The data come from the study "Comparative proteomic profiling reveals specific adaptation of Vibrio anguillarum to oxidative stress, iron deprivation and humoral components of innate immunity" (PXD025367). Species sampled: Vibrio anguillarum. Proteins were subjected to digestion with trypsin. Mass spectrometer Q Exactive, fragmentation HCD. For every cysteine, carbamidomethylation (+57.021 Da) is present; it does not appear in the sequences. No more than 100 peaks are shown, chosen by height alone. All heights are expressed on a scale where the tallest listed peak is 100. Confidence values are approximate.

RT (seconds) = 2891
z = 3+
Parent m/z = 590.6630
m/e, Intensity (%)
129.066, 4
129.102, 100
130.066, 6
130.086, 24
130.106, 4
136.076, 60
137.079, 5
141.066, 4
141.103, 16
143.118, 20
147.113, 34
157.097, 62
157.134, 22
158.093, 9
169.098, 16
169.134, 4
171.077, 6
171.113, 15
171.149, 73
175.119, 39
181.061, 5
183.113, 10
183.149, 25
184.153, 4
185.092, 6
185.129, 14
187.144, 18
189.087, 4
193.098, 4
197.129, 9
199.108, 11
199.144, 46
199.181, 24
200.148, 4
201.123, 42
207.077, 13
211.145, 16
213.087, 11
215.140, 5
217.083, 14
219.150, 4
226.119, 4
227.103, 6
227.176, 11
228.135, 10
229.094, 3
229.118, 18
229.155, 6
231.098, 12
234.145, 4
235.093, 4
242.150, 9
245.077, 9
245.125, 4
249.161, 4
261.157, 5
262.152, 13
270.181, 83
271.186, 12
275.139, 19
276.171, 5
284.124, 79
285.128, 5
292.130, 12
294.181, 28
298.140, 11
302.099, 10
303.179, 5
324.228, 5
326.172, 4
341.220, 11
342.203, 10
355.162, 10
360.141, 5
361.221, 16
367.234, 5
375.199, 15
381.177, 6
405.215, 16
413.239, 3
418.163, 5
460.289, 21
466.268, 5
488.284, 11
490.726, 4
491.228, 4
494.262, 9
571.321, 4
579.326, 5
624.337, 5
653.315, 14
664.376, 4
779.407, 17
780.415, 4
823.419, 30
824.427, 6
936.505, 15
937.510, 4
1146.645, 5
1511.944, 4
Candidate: VVAAPADPILGLTEEFK [high]
Theoretical neutral mass: 1768.9611 Da
Share of listed intensity explained: 44%
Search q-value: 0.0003
Residues the ladder does not order: P5-D7, P8-I9, G11-L12, T13-E15
Identified fragments:
m/z 129.102: y1-H2O
m/z 270.181: b3
m/z 284.124: PAD internal
m/z 171.149: a2
m/z 199.144: b2
m/z 147.113: y1
m/z 823.419: y7
m/z 294.181: y2
m/z 130.086: y1-NH3
m/z 405.215: y3-H2O
m/z 936.505: y8
m/z 653.315: y5
m/z 271.186: b3 isotope
m/z 341.220: b4
m/z 355.162: APAD internal
m/z 494.262: PADPI internal
m/z 242.150: VAA internal
m/z 824.427: y7 isotope
m/z 381.177: PADP internal
m/z 324.228: PIL internal
m/z 285.128: PAD internal isotope
m/z 360.141: TEE internal
m/z 1146.645: y10
m/z 276.171: y2-H2O
m/z 624.337: b7
m/z 130.106: y1-H2O isotope
m/z 937.510: y8 isotope
m/z 326.172: DPI internal
m/z 200.148: b2 isotope